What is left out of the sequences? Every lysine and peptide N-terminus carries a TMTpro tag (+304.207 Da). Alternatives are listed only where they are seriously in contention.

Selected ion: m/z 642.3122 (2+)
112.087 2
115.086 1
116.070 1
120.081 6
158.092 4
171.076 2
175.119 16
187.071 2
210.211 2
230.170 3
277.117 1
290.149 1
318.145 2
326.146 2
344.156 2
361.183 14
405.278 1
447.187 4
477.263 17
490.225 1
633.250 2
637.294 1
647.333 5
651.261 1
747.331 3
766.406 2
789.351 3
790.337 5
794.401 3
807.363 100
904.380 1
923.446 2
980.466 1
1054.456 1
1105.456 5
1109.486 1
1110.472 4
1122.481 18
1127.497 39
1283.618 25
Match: GDP(ox)GFEGER
Estimated confidence: 0.75
Other candidates: n/a
Measured neutral mass: 1282.610 Da
Peak assignments: y1 = 175.119, y3 = 361.183, y4 = 490.225, y5 = 637.294, y7 = 807.363, b2 = 477.263, b4 = 647.333, b5 = 794.401, b6 = 923.446, b7 = 980.466, y1-NH3 = 158.092, y3-NH3 = 344.156, y7-H2O = 789.351, y7-NH3 = 790.337, y8-H2O = 904.380, a5 = 766.406, precursor = 1283.618, int(P(ox)G) = 171.076, int(EG) = 187.071, int(FE) = 277.117, int(P(ox)GF) = 318.145, int(P(ox)GFE) = 447.187, int(P(ox)GFEGE) = 633.250, imm(R-NH3) = 112.087, imm(F) = 120.081

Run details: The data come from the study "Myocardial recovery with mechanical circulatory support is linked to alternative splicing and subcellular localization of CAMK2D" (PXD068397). Species of origin: Homo sapiens. Enzyme used for proteolysis: trypsin. Tandem mass spectra were obtained on Q Exactive HF-X. Processing: isotope clusters collapsed and converted to charge 1; other peaks left as measured.